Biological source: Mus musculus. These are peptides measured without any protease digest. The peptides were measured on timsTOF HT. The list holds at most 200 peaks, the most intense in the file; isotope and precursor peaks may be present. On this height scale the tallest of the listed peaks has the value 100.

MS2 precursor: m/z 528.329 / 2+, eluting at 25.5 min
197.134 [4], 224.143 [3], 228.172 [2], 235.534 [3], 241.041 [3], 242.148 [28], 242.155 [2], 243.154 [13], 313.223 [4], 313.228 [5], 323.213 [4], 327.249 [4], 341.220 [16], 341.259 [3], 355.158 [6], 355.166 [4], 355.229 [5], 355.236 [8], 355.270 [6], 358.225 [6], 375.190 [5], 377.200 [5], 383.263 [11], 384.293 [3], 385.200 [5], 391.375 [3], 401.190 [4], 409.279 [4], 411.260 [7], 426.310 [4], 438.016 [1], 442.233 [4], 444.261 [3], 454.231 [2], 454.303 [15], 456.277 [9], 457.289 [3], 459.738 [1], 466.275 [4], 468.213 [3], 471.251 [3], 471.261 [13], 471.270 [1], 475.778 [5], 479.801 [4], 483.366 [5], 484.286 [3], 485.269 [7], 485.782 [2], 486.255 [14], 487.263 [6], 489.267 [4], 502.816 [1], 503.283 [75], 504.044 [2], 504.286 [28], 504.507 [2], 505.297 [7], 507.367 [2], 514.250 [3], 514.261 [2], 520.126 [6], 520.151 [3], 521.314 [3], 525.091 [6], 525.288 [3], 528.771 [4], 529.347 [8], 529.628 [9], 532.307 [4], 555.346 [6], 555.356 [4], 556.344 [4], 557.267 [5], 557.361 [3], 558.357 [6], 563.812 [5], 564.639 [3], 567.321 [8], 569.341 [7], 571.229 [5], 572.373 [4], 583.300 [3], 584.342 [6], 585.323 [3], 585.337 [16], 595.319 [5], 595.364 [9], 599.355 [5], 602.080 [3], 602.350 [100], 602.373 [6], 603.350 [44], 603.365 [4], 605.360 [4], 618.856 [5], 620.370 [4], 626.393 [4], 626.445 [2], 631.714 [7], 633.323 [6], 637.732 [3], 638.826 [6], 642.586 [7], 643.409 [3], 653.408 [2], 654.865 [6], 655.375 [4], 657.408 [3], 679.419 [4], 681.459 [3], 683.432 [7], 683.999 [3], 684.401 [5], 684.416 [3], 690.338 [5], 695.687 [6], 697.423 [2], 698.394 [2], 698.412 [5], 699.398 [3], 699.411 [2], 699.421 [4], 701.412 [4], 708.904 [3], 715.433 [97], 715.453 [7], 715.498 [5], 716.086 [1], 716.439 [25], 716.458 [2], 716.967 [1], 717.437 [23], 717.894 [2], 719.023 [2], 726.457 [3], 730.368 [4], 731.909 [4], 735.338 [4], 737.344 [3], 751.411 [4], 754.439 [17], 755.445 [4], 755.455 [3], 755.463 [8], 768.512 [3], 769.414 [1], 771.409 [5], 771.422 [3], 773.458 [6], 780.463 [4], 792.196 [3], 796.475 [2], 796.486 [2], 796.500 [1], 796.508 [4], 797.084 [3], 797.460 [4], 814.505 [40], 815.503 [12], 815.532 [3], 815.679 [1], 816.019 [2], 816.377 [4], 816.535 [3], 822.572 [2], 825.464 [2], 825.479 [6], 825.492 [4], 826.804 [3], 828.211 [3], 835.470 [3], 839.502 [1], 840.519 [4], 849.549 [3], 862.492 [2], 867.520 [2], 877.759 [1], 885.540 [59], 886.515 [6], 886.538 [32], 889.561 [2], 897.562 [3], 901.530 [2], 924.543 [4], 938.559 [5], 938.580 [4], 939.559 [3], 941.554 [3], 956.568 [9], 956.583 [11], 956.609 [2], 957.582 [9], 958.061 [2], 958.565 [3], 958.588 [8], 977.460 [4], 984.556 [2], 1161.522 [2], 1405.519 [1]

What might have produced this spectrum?
VAAVIVKDQL
Match confidence: 0.99

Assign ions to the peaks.
224.143 → b3-18
228.172 → internal VK
242.148 → b3
313.223 → a4
323.213 → b4-18
341.220 → b4
355.236 → internal AAVI
358.225 → y6(2+)
375.190 → y3
426.310 → a5
454.303 → b5
485.269 → y4-18
486.255 → y4-17
487.263 → y4-17 M+1
503.283 → y4
504.286 → y4 M+1
584.342 → y5-18
585.323 → y5-17
602.350 → y5
603.350 → y5 M+1
681.459 → b7
697.423 → y6-18
698.412 → y6-17
699.411 → y6-17 M+1
699.421 → y6-17 M+1
715.433 → y6
796.508 → b8
814.505 → y7
815.503 → y7 M+1
867.520 → y8-18
885.540 → y8
886.538 → y8 M+1
924.543 → b9
938.559 → y9-18
939.559 → y9-18 M+1
956.583 → y9
957.582 → y9 M+1
958.588 → y9 M+2

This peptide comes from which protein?
Aldehyde dehydrogenase family 3 member A2 (Aldh3a2, P47740), residues 475 to 484.